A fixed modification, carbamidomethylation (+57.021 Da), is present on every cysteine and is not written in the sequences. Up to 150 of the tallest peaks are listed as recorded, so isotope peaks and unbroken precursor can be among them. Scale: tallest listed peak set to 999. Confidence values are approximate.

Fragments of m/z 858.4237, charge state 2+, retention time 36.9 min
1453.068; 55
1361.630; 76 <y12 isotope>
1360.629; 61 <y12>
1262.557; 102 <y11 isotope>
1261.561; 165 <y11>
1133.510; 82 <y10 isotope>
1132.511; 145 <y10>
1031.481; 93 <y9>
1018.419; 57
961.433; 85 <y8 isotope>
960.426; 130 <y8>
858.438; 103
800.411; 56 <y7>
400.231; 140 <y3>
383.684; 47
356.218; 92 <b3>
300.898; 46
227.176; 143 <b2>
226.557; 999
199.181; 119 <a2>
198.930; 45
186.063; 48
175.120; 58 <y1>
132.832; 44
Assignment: LLEVETACTNGQPQR
Chance of being right: 99%
Close rivals: none
Modified residues: only the fixed ones
Chemical formula: C70H118N22O26S
Calculated monoisotopic mass: 1714.8308 Da
Explained intensity: 52%
Source protein: FAD/NAD-binding domain-containing protein (FOMPIDRAFT_97467, S8F070)
Order taken from the database: T9-Q12, P13-Q14

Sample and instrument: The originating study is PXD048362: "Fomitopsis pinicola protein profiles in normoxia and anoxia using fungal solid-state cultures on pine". Sample origin: Fomitopsis pinicola. Digestion of the proteins employed trypsin. Which instrument? Orbitrap Exploris 480.